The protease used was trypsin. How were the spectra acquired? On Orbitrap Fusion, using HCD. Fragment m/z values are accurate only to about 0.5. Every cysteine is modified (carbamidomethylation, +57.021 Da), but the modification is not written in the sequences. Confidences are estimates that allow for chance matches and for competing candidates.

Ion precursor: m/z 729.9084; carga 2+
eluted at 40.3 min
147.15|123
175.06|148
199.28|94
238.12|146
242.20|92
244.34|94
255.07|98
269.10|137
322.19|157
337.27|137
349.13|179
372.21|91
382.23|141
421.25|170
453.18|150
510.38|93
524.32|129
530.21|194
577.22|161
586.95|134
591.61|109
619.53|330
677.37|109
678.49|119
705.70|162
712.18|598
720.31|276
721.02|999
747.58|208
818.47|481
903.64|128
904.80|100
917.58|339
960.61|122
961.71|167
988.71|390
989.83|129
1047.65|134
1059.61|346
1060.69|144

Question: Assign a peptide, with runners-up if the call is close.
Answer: AGGTIAAVAKPEFAR (prob. 99%)

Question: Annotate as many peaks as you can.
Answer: y1 = 175.06, y5 = 619.53, y6 = 747.58, y7 = 818.47, y8 = 917.58, y9 = 988.71, y10 = 1059.61, y11++ = 586.95, b9 = 712.18, b4-H2O = 269.10, b5-H2O = 382.23, b6-H2O = 453.18, b7-H2O = 524.32, a5 = 372.21, prec-H2O++ = 721.02, y9 isotope = 989.83, y10 isotope = 1060.69

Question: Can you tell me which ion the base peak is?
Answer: Identity of m/z 721.02: prec-H2O++ - the whole peptide after loss of water.

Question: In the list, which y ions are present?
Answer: y1, y5, y6, y7, y8, y9, y10 and y11.